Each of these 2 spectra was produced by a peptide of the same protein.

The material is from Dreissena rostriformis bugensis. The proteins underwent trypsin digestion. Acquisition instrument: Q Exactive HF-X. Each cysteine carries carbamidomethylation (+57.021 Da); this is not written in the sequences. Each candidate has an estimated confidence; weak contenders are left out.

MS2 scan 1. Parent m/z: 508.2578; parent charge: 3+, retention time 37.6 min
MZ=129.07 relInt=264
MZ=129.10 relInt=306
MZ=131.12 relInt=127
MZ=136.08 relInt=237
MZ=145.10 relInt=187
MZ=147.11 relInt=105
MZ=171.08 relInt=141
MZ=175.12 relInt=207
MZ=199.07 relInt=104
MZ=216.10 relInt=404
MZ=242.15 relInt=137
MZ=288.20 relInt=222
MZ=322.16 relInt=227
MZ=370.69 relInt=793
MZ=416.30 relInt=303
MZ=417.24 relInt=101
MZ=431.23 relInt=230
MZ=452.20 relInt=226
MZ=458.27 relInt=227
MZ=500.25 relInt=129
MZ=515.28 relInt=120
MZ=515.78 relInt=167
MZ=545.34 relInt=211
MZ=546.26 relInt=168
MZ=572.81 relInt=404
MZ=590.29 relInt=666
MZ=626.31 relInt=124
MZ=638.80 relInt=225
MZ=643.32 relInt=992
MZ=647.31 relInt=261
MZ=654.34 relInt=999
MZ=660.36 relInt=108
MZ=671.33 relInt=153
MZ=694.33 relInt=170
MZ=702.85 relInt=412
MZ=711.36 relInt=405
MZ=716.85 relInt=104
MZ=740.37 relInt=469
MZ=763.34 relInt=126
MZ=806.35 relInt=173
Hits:
1. TNYNDRVDEIRK (0.99)
Peak identities: 147.11 = y1, 416.30 = y3, 545.34 = y4, 660.36 = y5, 458.27 = y7^2+, 515.78 = y8^2+, 572.81 = y9^2+, 654.34 = y10^2+, 711.36 = y11^2+, 216.10 = b2, 129.10 = y1-H2O, 702.85 = y11-NH3^2+, 199.07 = b2-NH3, 500.25 = int(RVDE), 136.08 = immonium Y

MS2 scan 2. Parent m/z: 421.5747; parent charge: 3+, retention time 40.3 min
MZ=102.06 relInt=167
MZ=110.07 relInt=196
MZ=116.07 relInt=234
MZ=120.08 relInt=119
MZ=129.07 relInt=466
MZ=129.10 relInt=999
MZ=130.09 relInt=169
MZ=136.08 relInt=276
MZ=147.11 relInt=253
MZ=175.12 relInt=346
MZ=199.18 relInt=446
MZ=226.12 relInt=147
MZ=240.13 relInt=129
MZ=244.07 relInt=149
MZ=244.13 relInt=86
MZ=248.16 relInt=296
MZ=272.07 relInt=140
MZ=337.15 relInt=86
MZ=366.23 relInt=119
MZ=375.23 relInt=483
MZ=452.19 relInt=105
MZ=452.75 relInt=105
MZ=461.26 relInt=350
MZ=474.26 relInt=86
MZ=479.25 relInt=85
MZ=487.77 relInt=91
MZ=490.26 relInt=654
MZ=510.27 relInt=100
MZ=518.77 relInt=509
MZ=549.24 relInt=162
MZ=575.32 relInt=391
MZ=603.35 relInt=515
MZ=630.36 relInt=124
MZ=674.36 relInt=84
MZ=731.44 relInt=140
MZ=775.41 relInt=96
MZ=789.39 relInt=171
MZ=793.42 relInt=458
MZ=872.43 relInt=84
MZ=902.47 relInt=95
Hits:
1. LLDKYRPETK (0.99)
Peak identities: 147.11 = y1, 248.16 = y2, 474.26 = y4, 630.36 = y5, 793.42 = y6, 461.26 = y7^2+, 518.77 = y8^2+, 575.32 = y9^2+, 129.10 = y1-H2O, 130.09 = y1-NH3, 116.07 = y2-NH3^2+, 775.41 = y6-H2O, 452.75 = y7-NH3^2+, 199.18 = a2, 244.13 = int(DK), 102.06 = immonium E, 136.08 = immonium Y
Further peaks fit a co-eluting peptide: ECNEKLDSLR, 3+, precursor 421.87. Ions: 175.12 = y1, 375.23 = y3, 490.26 = y4, 603.35 = y5, 731.44 = y6

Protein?
60S ribosomal protein L7a (DPMN_156138, A0A9D4J7A4, Dreissena polymorpha).

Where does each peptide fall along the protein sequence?
LLDKYRPETK (98-107), TNYNDRVDEIRK (224-235).

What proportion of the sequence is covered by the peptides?
8% of the protein: 22 of 266 residues.